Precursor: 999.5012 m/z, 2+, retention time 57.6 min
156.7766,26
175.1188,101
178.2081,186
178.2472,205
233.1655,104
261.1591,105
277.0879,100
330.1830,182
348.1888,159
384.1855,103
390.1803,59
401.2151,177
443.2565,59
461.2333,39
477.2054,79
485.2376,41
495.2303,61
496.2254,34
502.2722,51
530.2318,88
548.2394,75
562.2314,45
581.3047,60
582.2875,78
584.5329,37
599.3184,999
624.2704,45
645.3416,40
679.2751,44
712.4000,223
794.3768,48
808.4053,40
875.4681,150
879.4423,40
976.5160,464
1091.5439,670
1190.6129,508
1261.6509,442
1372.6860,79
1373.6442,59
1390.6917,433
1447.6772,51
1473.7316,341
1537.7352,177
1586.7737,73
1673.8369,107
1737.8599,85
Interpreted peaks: y1 +R = 175.1188, y3 +PE = 401.2151, y4 +T = 502.2722, y5 +P = 599.3184, y6 +I = 712.4000, y7 +Y = 875.4681, y8 +T = 976.5160, y9 +D = 1091.5439, y10 +V = 1190.6129, y11 +A = 1261.6509, y12 +E = 1390.6917, y13 +M[+15.9949] = 1537.7352, y15 +SL = 1737.8599, b2 +IF = 261.1591, b3 +S = 348.1888, b7 = 808.4053, y3-NH3 = 384.1855, y4-NH3 = 485.2376, y5-H2O = 581.3047, y5-NH3 = 582.2875, y12-H2O = 1372.6860, y12-NH3 = 1373.6442, y13-CH4SO = 1473.7316, b3-H2O = 330.1830, a2 = 233.1655, internal-M[+15.9949]E = 277.0879, internal-SLM[+15.9949]E = 477.2054, internal-FSLM[+15.9949] = 495.2303
Call: IFSLM[+15.9949]EAVDTYIPTPER (0.99)
Mods: oxidation on M5
Error: +3.1 ppm
Bond coverage: 14 of 16

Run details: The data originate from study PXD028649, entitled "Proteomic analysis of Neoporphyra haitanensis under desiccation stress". The sample material stems from Pyropia haitanensis. Experimental condition: material: thalli; treatment: hydrated (control). The peptides result from digestion with trypsin. Tandem mass spectra were obtained on Orbitrap Fusion Lumos by means of HCD fragmentation.